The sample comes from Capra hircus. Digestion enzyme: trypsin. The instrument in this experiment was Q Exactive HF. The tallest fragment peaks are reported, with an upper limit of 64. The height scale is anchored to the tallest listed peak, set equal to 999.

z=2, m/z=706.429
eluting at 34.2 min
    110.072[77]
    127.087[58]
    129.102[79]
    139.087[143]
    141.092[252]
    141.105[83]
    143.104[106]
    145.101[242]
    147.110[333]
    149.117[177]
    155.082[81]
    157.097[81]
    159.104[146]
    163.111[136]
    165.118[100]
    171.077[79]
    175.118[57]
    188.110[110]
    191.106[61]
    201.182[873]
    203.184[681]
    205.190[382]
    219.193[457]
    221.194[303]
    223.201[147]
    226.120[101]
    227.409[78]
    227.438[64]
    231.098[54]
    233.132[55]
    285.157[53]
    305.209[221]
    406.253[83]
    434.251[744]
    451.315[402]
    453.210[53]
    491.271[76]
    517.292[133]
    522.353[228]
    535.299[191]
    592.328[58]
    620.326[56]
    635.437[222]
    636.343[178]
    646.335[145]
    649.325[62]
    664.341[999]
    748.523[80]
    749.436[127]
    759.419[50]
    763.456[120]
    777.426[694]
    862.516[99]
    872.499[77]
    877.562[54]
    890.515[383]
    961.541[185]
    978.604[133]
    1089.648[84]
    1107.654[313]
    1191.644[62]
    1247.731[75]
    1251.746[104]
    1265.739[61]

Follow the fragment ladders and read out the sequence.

For the precursor at m/z 706.429 in charge state 2+, the neutral mass is 1410.843 Da.

y series, C-terminal end first, starting from the mass of water plus a proton (19.018):
y1 451.315: +432.297 = K(+304.21)
y2 522.353: +71.038 = A
y3 635.437: +113.084 = L/I
y4 748.523: +113.086 = L/I
y5 877.562: +129.039 = E
y6 978.604: +101.042 = T
Going from the last y ion to the whole peptide (MH+): 433.25 = E with the terminal +304.21

b ions in order from the N-terminus, measured from a proton (1.007):
b1 434.251: +433.244 = E with the terminal +304.21
b2 535.299: +101.048 = T
b3 664.341: +129.042 = E
b4 777.426: +113.085 = L/I
b5 890.515: +113.089 = L/I
b6 961.541: +71.026 = A
From the end of the b ladder to the whole peptide (MH+, less water): 432.30 = K(+304.21)

[iTRAQ8plex]-ETEILAK[iTRAQ8plex], calculated mass 1410.854 Da, is the peptide that was matched. The masses do not tell L from I, so that choice is not read from the ladders.

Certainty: firm
Annotated peaks:
664.341 b3
434.251 b1
777.426 b4
451.315 y1
890.515 b5
522.353 y2
635.437 y3
305.209 whole tag
535.299 b2
961.541 b6
636.343 a3
646.335 b3-H2O
517.292 b2-H2O
978.604 y6
862.516 a5
406.253 a1
748.523 y4
872.499 b5-H2O
877.562 y5
231.098 internal-TE
759.419 b4-H2O